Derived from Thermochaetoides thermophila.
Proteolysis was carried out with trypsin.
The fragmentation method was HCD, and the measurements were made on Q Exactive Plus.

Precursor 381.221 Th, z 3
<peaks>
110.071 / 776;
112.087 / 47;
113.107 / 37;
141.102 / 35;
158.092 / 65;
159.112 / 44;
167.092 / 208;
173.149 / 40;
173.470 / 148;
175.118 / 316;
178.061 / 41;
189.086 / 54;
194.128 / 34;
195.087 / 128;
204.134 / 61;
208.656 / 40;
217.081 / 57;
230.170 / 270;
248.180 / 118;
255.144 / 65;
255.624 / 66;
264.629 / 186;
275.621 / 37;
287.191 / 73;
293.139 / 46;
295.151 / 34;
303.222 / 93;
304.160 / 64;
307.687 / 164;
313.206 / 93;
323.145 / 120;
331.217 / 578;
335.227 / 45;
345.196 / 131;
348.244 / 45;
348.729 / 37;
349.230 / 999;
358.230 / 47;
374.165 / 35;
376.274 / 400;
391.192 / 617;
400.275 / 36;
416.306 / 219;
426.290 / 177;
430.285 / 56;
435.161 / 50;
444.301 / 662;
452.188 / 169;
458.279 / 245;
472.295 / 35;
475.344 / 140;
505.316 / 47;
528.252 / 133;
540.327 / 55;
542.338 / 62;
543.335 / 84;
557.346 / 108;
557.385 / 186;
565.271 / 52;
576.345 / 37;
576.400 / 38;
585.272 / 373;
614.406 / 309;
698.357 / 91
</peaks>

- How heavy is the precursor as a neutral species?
  1140.641 Da; that is (m/z − 1.00728) times 3.

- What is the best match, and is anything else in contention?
  [+229.1629]-TILGHSER (confidence 0.99)

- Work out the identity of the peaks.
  [(110.071, "imm(H)"), (444.301, "b2"), (391.192, "y3"), (331.217, "b1"), (585.272, "y5"), (175.118, "y1"), (614.406, "b4"), (230.170, "tag ion"), (416.306, "a2"), (167.092, "GH-CO internal"), (264.629, "y4++"), (557.385, "b3"), (426.290, "b2-H2O"), (528.252, "y4"), (195.087, "GH internal"), (303.222, "a1"), (698.357, "y6"), (255.624, "y4-H2O++"), (158.092, "y1-NH3"), (304.160, "y2"), (217.081, "SE internal"), (189.086, "SE-CO internal"), (112.087, "imm(R-NH3)"), (293.139, "y5++"), (374.165, "y3-NH3")]